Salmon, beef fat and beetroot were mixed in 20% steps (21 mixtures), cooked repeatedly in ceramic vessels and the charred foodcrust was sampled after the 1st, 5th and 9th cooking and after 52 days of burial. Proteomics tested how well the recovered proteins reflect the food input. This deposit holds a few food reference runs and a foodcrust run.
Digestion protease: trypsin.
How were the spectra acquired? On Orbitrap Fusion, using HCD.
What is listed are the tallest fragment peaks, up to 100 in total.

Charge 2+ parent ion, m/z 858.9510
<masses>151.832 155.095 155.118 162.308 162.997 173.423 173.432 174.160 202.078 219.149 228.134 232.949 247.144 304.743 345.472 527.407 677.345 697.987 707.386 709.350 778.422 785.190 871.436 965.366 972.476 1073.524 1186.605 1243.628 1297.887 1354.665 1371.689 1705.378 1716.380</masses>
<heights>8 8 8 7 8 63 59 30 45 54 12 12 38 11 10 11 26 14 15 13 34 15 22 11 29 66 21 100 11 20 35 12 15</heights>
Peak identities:
- y7, 871.436
- y8, 972.476
- y9, 1073.524
- y10, 1186.605
- y11, 1243.628
- y12, 1371.689
- b2, 247.144
- y12-NH3, 1354.665
- y12-H2O^2, 677.345
- a2, 219.149
- internal VQ, 228.134
Leading candidate: FVVQGLTTGETYVFR
Estimated confidence: 99%
Mods: none; Precursor error: -0.5 ppm; Backbone bonds with an ion: 7 of 14; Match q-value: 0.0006